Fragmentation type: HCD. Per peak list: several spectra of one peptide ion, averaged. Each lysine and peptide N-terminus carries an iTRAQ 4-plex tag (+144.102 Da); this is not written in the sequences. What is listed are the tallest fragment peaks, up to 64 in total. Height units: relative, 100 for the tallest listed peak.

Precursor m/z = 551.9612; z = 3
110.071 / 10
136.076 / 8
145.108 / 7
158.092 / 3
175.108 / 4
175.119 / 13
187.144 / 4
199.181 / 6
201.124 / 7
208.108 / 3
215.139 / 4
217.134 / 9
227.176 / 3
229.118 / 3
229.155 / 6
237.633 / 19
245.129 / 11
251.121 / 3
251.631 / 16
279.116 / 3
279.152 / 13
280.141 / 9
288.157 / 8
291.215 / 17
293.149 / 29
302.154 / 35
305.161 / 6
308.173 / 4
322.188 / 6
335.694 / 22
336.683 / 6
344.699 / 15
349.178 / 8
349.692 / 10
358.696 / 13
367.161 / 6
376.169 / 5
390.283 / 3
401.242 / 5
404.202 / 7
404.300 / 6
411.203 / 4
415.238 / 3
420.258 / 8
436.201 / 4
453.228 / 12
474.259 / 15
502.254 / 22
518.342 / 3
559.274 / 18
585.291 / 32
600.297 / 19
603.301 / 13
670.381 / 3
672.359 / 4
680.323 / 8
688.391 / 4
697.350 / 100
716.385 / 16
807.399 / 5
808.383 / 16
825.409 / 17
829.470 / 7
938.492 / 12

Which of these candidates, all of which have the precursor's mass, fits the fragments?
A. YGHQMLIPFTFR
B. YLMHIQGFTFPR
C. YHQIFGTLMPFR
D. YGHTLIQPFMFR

The answer is D. Matches among the b and y ions: 5 for A, 2 for B, 3 for C and 17 for D.

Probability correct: 0.99
Annotated peaks: 175.119 (y1+), 322.188 (y2+), 453.228 (y3+), 600.297 (y4+), 697.350 (y5+), 349.178 (y5++), 825.409 (y6+), 938.492 (y7+), 308.173 (b1+), 502.254 (b3+), 251.631 (b3++), 603.301 (b4+), 302.154 (b4++), 716.385 (b5+), 358.696 (b5++), 829.470 (b6+), 415.238 (b6++), 158.092 (y1-NH3+), 305.161 (y2-NH3+), 436.201 (y3-NH3+), 680.323 (y5-NH3+), 808.383 (y6-NH3+), 585.291 (b4-H2O+), 293.149 (b4-H2O++), 349.692 (b5-H2O++), 474.259 (a3+), 688.391 (a5+), 187.144 (TL-CO internal), 199.181 (LI-CO internal), 215.139 (TL internal), 217.134 (PF-CO internal), 227.176 (LI internal), 245.129 (PF internal), 251.121 (FM-CO internal), 279.116 (FM internal), 376.169 (PFM internal), 110.071 (H immonium), 136.076 (Y immonium), 145.108 (tag ion)